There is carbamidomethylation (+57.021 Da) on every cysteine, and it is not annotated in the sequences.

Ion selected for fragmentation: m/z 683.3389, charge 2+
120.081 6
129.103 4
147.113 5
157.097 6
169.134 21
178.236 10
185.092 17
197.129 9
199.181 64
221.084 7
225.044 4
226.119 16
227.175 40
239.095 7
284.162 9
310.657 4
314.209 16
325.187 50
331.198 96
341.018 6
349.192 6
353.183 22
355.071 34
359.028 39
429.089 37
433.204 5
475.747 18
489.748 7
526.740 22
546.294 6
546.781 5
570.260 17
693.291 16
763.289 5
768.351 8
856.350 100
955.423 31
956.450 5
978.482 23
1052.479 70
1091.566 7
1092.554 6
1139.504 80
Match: LISPVYDNDMAK
Conf.: very strong
Elemental formula: C60H96N14O20S; Theoretical neutral mass: 1364.6646 Da; Mass error: -1.0 ppm; Explained intensity: 55%; Backbone bonds with an ion: 7 of 11; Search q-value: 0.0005; Protein's organism: Trichoplusia ni
Explained peaks:
* 129.103 = y1-H2O
* 147.113 = y1
* 157.097 = int. SP-CO
* 169.134 = int. PV-CO
* 185.092 = int. SP
* 197.129 = int. PV
* 199.181 = a2
* 227.175 = b2
* 284.162 = int. SPV
* 314.209 = b3
* 349.192 = y3
* 526.740 = y9(2+)
* 570.260 = y10(2+)
* 693.291 = y6
* 856.350 = y7
* 955.423 = y8
* 1052.479 = y9
* 1139.504 = y10

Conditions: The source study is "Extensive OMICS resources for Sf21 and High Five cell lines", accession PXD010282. The study covers Spodoptera frugiperda and Trichoplusia ni. Conditions of this sample: strain: High Five; material: cells; extract: tryptic peptides, high pH reversed-phase prefractionated; method: MaxQuant Andromeda peak list, HCD FTMS. The proteins had been digested by trypsin. These are deconvoluted peaks, so an ion of higher charge, the precursor included, can appear at its 1+ m/z.